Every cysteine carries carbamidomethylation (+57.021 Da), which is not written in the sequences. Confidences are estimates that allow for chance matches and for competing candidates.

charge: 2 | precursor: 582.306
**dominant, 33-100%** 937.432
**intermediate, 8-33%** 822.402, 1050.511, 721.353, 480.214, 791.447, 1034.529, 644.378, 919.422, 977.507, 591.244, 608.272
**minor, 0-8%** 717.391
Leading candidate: LIDTLQDW(+31.99)K
Est. probability: 0.85
Other contenders: none in contention
Calculated monoisotopic mass: 1162.5870 Da; Explained intensity: 77%; Backbone bonds with an ion: 6 of 8; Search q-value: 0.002; Neutral mass: 1162.597 Da; Order taken from the database: D7-K9
Interpreted peaks:
| m/z | ion |
|---|---|
| 480.214 | y3 |
| 608.272 | y4 |
| 721.353 | y5 |
| 822.402 | y6 |
| 937.432 | y7 |
| 1050.511 | y8 |
| 591.244 | y4-NH3 |
| 919.422 | y7-H2O |

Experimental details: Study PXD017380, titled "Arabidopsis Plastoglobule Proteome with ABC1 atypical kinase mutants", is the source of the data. Species: Arabidopsis thaliana. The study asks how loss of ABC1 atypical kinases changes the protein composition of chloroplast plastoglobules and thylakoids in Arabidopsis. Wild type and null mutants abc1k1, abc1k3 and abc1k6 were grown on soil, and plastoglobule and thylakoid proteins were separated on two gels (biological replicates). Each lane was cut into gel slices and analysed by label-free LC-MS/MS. Sample conditions: strain: Col-0; time: 2.5 weeks growth; medium: soil, 16 hour photoperiod. Digestion enzyme: trypsin. Instrument for these spectra: Q Exactive.